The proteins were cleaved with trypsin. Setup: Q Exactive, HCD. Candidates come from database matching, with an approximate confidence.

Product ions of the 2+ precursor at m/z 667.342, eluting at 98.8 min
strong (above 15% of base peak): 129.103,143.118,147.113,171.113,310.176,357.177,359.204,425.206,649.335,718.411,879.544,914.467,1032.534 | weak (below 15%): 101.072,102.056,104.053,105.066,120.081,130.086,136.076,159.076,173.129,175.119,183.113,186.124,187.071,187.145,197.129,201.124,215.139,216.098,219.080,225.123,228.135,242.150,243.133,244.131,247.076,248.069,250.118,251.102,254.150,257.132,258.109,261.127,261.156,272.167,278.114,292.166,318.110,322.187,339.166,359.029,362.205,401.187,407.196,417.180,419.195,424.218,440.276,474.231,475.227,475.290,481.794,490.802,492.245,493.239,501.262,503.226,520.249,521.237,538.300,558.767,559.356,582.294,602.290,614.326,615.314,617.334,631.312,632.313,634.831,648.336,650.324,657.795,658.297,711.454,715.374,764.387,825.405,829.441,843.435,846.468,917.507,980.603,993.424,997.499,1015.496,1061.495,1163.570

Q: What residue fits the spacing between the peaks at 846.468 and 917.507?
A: Here the gap is 71.039, a match for alanine (A) with its residue mass of 71.037.

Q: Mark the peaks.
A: 147.113: y1, 261.156: y2, 362.205: y3, 475.290: y4, 718.411: y7, 846.468: y8, 917.507: y9, 1032.534: y10, 1163.570: y11, 582.294: y11^2+, 171.113: b2, 417.180: b4, 129.103: y1-18, 130.086: y1-17, 244.131: y2-17, 829.441: y8-17, 1015.496: y10-17, 143.118: a2, 318.110: internal-MDA, 101.072: imm Q, 104.053: imm M

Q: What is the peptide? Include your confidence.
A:
#1 AVMDAQGSVLTNK (near certain, 99%)

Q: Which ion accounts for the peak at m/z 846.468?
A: Assignment for m/z 846.468: y8, i.e. the last 8 residues (QGSVLTNK), charge 1+.